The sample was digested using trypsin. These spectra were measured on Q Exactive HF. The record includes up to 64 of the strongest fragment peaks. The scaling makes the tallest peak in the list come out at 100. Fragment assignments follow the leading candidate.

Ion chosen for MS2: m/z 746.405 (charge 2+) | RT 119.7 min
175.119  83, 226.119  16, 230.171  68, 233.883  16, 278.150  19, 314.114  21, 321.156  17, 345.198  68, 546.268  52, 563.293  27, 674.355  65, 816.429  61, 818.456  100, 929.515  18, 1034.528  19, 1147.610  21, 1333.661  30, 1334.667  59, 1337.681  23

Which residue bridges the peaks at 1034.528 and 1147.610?
For a gap of 113.082, the match is leucine or isoleucine (L/I), with residue mass 113.084.

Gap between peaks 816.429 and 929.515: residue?
Observed 113.086, residue mass 113.084, matched to leucine or isoleucine (L/I).

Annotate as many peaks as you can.
175.119 = y1 +R, 563.293 = y5, 818.456 = y8 +AAI, 1034.528 = y10 +TD, 1147.610 = y11 +L, 345.198 = b1 +[TMT6plex]-D, 674.355 = b4 +LTD, 816.429 = b6 +AA, 929.515 = b7 +I, 321.156 = y2-17, 546.268 = y5-17, 226.119 = internal GPA, 230.171 = tag ion

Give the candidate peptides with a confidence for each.
1. [TMT6plex]-DLTDAAIGPAYR: 99%

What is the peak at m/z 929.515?
The m/z 929.515 peak is b7, meaning the first 7 residues (DLTDAAI), charge 1+.

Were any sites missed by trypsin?
The peptide contains none.